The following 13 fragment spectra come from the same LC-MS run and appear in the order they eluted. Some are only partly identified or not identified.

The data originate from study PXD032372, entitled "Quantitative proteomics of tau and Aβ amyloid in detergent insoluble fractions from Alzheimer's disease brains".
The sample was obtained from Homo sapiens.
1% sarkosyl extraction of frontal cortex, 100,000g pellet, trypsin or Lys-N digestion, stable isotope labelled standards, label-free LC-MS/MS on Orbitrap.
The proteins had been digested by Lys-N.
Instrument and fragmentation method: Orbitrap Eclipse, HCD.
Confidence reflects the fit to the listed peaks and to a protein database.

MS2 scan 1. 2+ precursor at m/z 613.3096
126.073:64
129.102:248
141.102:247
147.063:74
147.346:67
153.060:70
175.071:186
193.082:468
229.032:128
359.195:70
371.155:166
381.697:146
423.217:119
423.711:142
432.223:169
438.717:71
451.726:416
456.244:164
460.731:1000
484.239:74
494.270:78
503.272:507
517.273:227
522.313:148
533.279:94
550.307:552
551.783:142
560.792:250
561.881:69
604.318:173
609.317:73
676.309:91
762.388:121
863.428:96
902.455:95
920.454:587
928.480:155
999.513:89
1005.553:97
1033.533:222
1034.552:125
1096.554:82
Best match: KQVH[Carbamidomethyl]PDTGISS (70%)
Precursor neutral mass: 1224.605 Da
Assignments: {"175.071": "y2-H2O", "193.082": "y2", "371.155": "internal-PDTG", "381.697": "b6 2+", "423.217": "b7-H2O 2+", "423.711": "b7-NH3 2+", "432.223": "b7 2+", "451.726": "b8-H2O 2+", "460.731": "b8 2+", "484.239": "internal-PDTGI", "517.273": "b9 2+", "522.313": "a4", "533.279": "b4-NH3", "550.307": "b4", "551.783": "b10-H2O 2+", "560.792": "b10 2+", "676.309": "y7", "762.388": "b6", "863.428": "b7", "902.455": "b8-H2O", "920.454": "b8", "1033.533": "b9"}

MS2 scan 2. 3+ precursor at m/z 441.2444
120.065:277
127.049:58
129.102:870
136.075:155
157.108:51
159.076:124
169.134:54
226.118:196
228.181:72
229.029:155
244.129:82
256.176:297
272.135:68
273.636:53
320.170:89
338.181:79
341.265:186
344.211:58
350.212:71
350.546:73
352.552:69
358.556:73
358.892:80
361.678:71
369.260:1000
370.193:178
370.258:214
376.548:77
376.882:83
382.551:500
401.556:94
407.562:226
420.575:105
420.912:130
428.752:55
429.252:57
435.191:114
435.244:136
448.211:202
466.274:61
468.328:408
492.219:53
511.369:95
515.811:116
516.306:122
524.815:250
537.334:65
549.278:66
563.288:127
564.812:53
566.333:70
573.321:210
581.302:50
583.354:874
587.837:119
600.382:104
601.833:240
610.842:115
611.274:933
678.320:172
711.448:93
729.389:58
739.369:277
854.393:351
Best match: RVIVDKYRDGT (99%)
Theoretical neutral mass: 1320.7150 Da | Backbone bonds with an ion: 9 of 10 | Precursor neutral mass: 1320.711 Da
Assignments: {"120.065": "y1", "136.075": "imm. Y", "159.076": "y2-H2O", "228.181": "a2", "244.129": "internal-DK", "256.176": "b2", "272.135": "internal-RD", "320.170": "internal-YR", "341.265": "a3", "361.678": "y6-NH3 2+", "369.260": "b3", "370.193": "y6 2+", "428.752": "b7-H2O 2+", "429.252": "b7-NH3 2+", "435.244": "p-H2O 3+", "448.211": "y4", "468.328": "b4", "492.219": "internal-YRDG", "515.811": "b8 2+", "563.288": "internal-DKYR", "564.812": "b9-NH3 2+", "566.333": "b5-NH3", "573.321": "b9 2+", "583.354": "b5", "601.833": "b10 2+", "611.274": "y5", "711.448": "b6", "739.369": "y6", "854.393": "y7"}

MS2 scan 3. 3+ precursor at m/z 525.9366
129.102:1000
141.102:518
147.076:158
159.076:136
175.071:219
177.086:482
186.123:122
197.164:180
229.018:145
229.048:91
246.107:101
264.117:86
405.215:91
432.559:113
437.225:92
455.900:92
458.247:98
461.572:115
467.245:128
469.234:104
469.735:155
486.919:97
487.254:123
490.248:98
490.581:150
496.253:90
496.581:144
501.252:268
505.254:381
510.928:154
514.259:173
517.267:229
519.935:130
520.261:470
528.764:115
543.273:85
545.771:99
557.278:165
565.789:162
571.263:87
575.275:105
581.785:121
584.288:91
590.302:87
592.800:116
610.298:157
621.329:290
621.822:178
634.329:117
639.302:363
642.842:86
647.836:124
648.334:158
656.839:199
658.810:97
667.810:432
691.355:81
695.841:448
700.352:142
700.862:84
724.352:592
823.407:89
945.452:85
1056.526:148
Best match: KLDE[Carbamidomethyl]LRDEGKASSA (25%); KLD[Carbamidomethyl]ELRDEGKASSA (25%); K[Carbamidomethyl]LDELRDEGKASSA (5%)
Precursor neutral mass: 1574.788 Da
Assignments (top candidate): {"159.076": "y2-H2O", "177.086": "y2", "246.107": "y3-H2O", "264.117": "y3", "514.259": "internal-LRDE", "517.267": "y10 2+", "519.935": "p-H2O 3+", "520.261": "p-NH3 3+", "528.764": "b8 2+", "543.273": "b4", "557.278": "b9 2+", "610.298": "y11 2+", "621.329": "b10 2+", "647.836": "b11-H2O 2+", "648.334": "b11-NH3 2+", "656.839": "b11 2+", "658.810": "y12-H2O 2+", "667.810": "y12 2+", "691.355": "b12-H2O 2+", "700.352": "b12 2+", "724.352": "y13 2+", "1056.526": "b8"}

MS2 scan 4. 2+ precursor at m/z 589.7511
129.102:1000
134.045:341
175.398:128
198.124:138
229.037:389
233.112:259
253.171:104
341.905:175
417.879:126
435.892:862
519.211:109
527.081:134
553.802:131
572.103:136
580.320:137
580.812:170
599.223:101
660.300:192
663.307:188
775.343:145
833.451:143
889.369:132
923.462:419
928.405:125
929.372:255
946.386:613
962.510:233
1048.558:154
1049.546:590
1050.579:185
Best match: KC[Carbamidomethyl]IEEN[Deamidated]NGVD (90%); KC[Carbamidomethyl]LEENN[Deamidated]GVD (5%)
Theoretical neutral mass: 1177.4921 Da | Backbone bonds with an ion: 5 of 9 | Precursor neutral mass: 1177.488 Da
Assignments (top candidate): {"134.045": "y1", "233.112": "y2", "519.211": "y5", "660.300": "b5", "775.343": "b6", "889.369": "b7", "929.372": "b8-NH3", "946.386": "b8"}

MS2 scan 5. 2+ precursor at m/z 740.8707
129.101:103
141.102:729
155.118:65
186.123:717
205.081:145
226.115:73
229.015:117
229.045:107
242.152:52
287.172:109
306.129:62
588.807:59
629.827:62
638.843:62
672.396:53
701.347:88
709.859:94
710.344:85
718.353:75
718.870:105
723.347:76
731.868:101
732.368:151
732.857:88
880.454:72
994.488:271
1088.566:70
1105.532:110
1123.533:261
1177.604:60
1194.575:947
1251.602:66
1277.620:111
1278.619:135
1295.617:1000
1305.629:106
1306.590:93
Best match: [Carbamidomethyl]-KTAENFRALSTGE (75%); K[Carbamidomethyl]TAENFRALSTGE (15%)
Precursor neutral mass: 1479.727 Da
Assignments (top candidate): {"186.123": "b1", "205.081": "y2", "287.172": "b2", "306.129": "y3", "629.827": "b11-H2O 2+", "638.843": "b11 2+", "731.868": "p-H2O 2+", "732.368": "p-NH3 2+", "880.454": "y8", "994.488": "y9", "1088.566": "b9", "1105.532": "y10-H2O", "1123.533": "y10", "1194.575": "y11", "1277.620": "y12-H2O", "1278.619": "y12-NH3", "1295.617": "y12"}

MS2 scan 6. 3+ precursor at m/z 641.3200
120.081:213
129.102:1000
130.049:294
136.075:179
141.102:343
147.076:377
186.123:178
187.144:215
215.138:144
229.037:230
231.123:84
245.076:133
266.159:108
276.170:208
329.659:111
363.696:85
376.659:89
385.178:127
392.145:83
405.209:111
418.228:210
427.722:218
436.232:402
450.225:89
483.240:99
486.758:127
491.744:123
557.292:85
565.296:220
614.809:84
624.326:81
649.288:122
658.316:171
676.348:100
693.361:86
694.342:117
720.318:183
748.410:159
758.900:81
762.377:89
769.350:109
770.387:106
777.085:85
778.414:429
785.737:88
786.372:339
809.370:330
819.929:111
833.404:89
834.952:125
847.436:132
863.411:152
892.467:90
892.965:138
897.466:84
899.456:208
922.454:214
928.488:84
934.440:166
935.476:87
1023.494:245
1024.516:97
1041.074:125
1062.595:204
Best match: KNKD[Carbamidomethyl]DQITLDEFKEAA (20%); KNKDD[Carbamidomethyl]QITLDEFKEAA (20%); KNK[Carbamidomethyl]DDQITLDEFKEAA (15%); [Carbamidomethyl]-KNKDDQITLDEFKEAA (15%)
Precursor neutral mass: 1920.938 Da
Assignments (top candidate): {"120.081": "imm. F", "186.123": "b3 2+", "329.659": "b5 2+", "385.178": "b6-NH3 2+", "392.145": "internal-DEF", "405.209": "internal-EFK", "418.228": "y4", "450.225": "b7 2+", "491.744": "b8-H2O 2+", "557.292": "b9 2+", "565.296": "y5", "614.809": "b10 2+", "658.316": "b5", "694.342": "y6", "769.350": "b6-NH3", "786.372": "b6", "809.370": "y7", "899.456": "b7", "922.454": "y8", "1023.494": "y9"}

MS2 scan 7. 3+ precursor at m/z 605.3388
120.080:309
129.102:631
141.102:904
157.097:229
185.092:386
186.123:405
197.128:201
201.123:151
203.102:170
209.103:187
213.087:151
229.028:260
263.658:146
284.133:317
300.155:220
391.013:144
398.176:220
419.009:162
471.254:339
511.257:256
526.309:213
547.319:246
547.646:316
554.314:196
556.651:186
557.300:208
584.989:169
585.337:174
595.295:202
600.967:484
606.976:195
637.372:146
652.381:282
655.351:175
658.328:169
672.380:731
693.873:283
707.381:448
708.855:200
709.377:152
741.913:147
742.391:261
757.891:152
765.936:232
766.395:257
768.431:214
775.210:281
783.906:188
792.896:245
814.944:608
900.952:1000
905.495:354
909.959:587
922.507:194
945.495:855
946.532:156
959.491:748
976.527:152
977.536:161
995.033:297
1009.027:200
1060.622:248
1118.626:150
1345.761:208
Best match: K[Carbamidomethyl]GLDPARVNVPVIGGHAG (15%); [Carbamidomethyl]-KGLDPARVNVPVIGGHAG (15%); KGLD[Carbamidomethyl]PARVNVPVIGGHAG (10%)
Precursor neutral mass: 1812.995 Da
Assignments (top candidate): {"284.133": "y3", "398.176": "y5", "471.254": "b4", "511.257": "y6", "554.314": "b10 2+", "652.381": "b12 2+", "672.380": "y14 2+", "707.381": "y8", "765.936": "b15 2+", "814.944": "y17 2+"}

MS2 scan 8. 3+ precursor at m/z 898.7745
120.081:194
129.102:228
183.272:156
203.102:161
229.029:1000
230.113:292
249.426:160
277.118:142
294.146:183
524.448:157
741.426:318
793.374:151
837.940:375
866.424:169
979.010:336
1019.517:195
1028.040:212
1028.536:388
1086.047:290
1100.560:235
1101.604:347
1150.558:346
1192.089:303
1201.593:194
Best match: KSRVVGN[Deamidated]PFDSKTEQGPQVDETQF (50%); KSRVVGNPFDSKTEQ[Deamidated]GPQVDETQF (20%); KSRVVGNPFDSKTEQGPQVDETQF at M+1 (15%)
Precursor neutral mass: 2693.302 Da
Assignments (top candidate): {"120.081": "imm. F", "230.113": "internal-TQ", "277.118": "y2-NH3", "294.146": "y2", "837.940": "b15 2+", "866.424": "b16 2+", "979.010": "b18 2+", "1019.517": "b19-H2O 2+", "1028.536": "b19 2+", "1086.047": "b20 2+", "1150.558": "b21 2+", "1192.089": "b22-H2O 2+"}

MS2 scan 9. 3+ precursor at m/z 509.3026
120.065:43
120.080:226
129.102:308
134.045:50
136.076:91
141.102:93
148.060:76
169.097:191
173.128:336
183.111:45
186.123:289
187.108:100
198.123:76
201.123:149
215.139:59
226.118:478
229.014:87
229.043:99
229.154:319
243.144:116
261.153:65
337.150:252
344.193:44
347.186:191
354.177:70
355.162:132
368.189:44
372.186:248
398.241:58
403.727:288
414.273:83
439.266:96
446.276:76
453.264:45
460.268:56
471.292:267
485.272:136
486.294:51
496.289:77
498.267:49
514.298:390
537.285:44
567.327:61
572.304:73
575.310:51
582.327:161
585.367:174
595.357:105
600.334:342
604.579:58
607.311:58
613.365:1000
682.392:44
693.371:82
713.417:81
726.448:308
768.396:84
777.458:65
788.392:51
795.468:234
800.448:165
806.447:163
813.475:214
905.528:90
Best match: KLGGSAVISLEGK[Carbamidomethyl]PL (70%)
Precursor neutral mass: 1524.886 Da
Assignments: {"141.102": "b3-H2O 2+", "173.128": "internal-IS-CO", "183.111": "internal-IS-H2O", "201.123": "internal-IS", "229.154": "y2", "243.144": "internal-GK[Carbamidomethyl]", "354.177": "internal-EGK[Carbamidomethyl]-H2O", "372.186": "internal-EGK[Carbamidomethyl]", "398.241": "b9-H2O 2+", "414.273": "y3", "471.292": "y4", "485.272": "internal-LEGK[Carbamidomethyl]", "496.289": "b6-H2O", "514.298": "b6", "582.327": "y5-H2O", "585.367": "a7", "595.357": "b7-H2O", "600.334": "y5", "613.365": "b7", "713.417": "y6", "726.448": "b8", "795.468": "b9-H2O", "800.448": "y7", "813.475": "b9"}

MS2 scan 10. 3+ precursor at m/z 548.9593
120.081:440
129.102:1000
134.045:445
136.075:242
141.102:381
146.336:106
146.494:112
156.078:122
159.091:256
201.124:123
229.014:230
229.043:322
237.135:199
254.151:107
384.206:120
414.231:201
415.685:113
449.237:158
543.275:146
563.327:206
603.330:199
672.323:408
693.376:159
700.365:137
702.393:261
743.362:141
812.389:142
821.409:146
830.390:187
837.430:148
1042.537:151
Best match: KD[Carbamidomethyl]IEEASLVKVELD (40%); [Carbamidomethyl]-KDIEEASLVKVELD (25%); KDIE[Carbamidomethyl]EASLVKVELD (10%)
Precursor neutral mass: 1643.856 Da
Assignments (top candidate): {"134.045": "y1", "414.231": "b3", "543.275": "b4", "603.330": "y5", "672.323": "b5", "702.393": "y6", "743.362": "b6", "812.389": "b7-H2O", "830.390": "b7", "1042.537": "b9"}

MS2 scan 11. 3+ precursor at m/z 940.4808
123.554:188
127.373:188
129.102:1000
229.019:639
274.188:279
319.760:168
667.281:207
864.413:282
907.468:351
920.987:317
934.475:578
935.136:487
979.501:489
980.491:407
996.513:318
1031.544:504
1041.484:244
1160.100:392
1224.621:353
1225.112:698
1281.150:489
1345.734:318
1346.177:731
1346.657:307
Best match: KEIEQEAAVELSQLRDPQHDLDRV at M+1 (90%)
Theoretical neutral mass: 2817.4257 Da | Backbone bonds with an ion: 6 of 23 | Precursor neutral mass: 2818.421 Da (M+1 peak)
Assignments: {"274.188": "y2", "934.475": "p-NH3 3+", "979.501": "y8", "1031.544": "y18 2+", "1160.100": "y20 2+", "1224.621": "y21 2+", "1225.112": "y21 2+ isotope", "1281.150": "y22 2+"}

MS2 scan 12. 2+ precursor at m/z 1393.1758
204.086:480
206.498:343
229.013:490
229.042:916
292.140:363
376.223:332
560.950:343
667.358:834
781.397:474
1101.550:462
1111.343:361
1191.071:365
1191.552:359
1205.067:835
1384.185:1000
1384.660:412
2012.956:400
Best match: KTTPTGWTLDQC[Carbamidomethyl]IQTGVDNPGHPFI at M+2 (55%)
Precursor neutral mass: 2784.337 Da (M+2 peak)
Assignments: {"292.140": "internal-PGH", "376.223": "y3", "667.358": "y6", "781.397": "y7", "1101.550": "b10"}

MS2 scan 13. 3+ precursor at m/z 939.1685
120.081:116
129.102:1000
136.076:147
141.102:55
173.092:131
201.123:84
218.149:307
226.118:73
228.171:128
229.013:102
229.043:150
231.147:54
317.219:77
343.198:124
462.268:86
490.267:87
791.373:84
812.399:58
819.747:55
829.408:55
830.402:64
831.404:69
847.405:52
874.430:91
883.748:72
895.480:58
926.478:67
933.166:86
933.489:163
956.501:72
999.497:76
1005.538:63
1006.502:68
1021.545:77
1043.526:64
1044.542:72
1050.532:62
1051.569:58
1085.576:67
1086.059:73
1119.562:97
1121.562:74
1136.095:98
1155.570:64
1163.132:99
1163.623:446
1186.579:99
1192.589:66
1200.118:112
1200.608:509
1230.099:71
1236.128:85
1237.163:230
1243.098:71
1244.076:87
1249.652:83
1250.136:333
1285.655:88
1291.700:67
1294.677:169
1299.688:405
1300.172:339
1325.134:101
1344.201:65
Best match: KVDFPQDQ[Deamidated]LTALTGRIQEAGTEVVKA (45%); KVDFPQDQLTALTGRIQ[Deamidated]EAGTEVVKA (30%); KVDFPQ[Deamidated]DQLTALTGRIQEAGTEVVKA (10%)
Precursor neutral mass: 2814.484 Da
Assignments (top candidate): {"120.081": "imm. F", "173.092": "internal-TA", "201.123": "y2-NH3", "218.149": "y2", "226.118": "internal-PQ", "228.171": "b2", "317.219": "y3", "343.198": "b3", "490.267": "b4", "812.399": "b7-H2O", "830.402": "b7", "933.166": "p-H2O 3+", "933.489": "p-NH3 3+", "1021.545": "b18 2+", "1085.576": "b20 2+", "1136.095": "b21 2+", "1155.570": "b10-H2O", "1163.623": "y22 2+", "1200.608": "b22 2+", "1237.163": "y23 2+", "1250.136": "b23 2+", "1285.655": "y24-H2O 2+", "1294.677": "y24 2+", "1299.688": "b24 2+", "1344.201": "y25 2+"}